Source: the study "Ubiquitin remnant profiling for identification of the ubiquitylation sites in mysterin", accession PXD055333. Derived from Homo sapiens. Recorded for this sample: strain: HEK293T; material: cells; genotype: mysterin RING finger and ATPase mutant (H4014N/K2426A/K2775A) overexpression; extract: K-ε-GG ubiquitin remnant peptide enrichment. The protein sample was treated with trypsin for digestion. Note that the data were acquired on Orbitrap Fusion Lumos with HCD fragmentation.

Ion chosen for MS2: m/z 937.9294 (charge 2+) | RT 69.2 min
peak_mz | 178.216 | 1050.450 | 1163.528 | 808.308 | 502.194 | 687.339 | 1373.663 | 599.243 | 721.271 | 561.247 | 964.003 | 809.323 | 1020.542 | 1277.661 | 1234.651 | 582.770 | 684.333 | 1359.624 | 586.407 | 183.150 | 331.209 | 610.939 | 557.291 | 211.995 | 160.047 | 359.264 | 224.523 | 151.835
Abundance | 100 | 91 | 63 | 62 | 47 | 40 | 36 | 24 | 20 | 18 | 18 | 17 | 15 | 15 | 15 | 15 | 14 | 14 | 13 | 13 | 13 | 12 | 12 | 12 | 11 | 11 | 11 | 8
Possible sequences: {"(pyro)-QFENPIIK(gg)SC(cam)PEC(cam)R": 0.99}
Precursor error: -0.5 ppm
Cleavages seen: 7 of 13
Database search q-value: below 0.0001
Species: Homo sapiens
Observed mass: 1873.844 Da
Fragment annotation: 1050.45 y7; 1163.53 y8; 808.31 y6; 502.19 b4; 687.34 y10^2+; 1373.66 y10; 599.24 b5; 721.27 y5; 561.25 y4